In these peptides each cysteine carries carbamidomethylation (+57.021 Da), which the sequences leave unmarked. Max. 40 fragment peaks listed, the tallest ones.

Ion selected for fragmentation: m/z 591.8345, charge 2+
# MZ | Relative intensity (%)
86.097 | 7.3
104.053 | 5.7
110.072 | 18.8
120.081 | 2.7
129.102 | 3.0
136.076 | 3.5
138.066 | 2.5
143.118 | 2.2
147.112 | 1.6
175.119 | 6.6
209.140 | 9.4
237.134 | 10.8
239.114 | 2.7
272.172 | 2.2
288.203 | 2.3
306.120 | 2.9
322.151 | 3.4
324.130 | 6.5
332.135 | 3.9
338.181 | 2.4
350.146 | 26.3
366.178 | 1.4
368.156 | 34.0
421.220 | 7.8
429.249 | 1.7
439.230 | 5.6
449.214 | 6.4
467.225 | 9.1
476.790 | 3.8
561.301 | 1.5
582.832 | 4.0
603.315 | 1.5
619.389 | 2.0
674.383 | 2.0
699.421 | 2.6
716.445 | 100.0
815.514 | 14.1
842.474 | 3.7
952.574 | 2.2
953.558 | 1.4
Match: ETHVPALFLR (secure, 99%)
Formula: C55H87N15O14 | Monoisotopic mass: 1181.6557 Da | Explained intensity: 83% | Order not fixed by the main ion series: E1-T2, A6-F8
Labelled peaks: imm. L/I (86.097); imm. H (110.072); imm. F (120.081); y1 (175.119); internal HV-CO (209.140); internal HV (237.134); internal TH (239.114); y2 (288.203); internal THV (338.181); b3-H2O (350.146); b3 (368.156); internal PALF (429.249); b8-H2O^2 (439.230); b4-H2O (449.214); b4 (467.225); y8^2 (476.790); precursor-H2O^2 (582.832); y5 (619.389); y6-NH3 (699.421); y6 (716.445); y7 (815.514); y8 (952.574)

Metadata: The biological source of the sample is Methylocystis hydrogenophila. Sample conditions: strain: SC2; material: cells. Protease for the digest: trypsin. MS instrument: Q Exactive.